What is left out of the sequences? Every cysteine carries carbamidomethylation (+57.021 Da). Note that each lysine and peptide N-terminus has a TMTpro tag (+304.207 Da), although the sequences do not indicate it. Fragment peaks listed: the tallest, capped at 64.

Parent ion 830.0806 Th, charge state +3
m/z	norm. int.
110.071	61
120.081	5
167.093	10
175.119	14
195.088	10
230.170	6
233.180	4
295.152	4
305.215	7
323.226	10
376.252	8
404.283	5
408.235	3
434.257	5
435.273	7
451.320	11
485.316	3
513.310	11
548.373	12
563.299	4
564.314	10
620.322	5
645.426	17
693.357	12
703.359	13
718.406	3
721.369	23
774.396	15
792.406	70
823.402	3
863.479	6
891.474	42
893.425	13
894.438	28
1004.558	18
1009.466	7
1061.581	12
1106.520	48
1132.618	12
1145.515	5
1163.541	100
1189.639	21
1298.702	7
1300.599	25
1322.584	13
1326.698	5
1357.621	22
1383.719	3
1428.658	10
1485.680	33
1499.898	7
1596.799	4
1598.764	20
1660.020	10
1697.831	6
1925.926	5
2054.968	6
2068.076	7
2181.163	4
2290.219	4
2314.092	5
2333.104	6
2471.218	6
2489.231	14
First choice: EEGTAVLGAGHGPDAEEEFLR
Chance of being right: 0.99
Mods: only the fixed ones
Formula: C101[13C]7H167N27[15N]2O38
Monoisotopic mass: 2487.2202 Da
Error: -0.1 ppm
Protein match: Family with sequence similarity 98, member C (Fam98c, F1LQ27)
Position in protein: 52-72
Protein's organism: Rattus norvegicus
Precursor neutral mass: 2487.220 Da
Residues whose order the peaks leave open: P13-E16, F19-L20
Matched peaks: y1 (175.119) | y3 (435.273) | y4 (564.314) | y5 (693.357) | y19 (1925.926) | y20 (2054.968) | b1 (434.257) | b2 (563.299) | b3 (620.322) | b4 (721.369) | b5 (792.406) | b6 (891.474) | b7 (1004.558) | b8 (1061.581) | b9 (1132.618) | b10 (1189.639) | b11 (1326.698) | b12 (1383.719) | y10-NH3 (1145.515) | b4-H2O (703.359) | b5-H2O (774.396) | a6 (863.479) | a11 (1298.702) | internal GH-CO (167.093) | internal GH (195.088) | imm H (110.071) | imm F (120.081) | tag ion (305.215)

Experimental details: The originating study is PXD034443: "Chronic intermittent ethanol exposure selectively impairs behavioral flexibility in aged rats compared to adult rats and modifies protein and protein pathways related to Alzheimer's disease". Sampled organism(s): Rattus norvegicus. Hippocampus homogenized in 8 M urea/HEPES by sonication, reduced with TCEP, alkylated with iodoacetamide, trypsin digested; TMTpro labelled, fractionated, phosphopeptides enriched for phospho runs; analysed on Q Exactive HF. Enzyme: trypsin. The spectra were recorded on Q Exactive HF.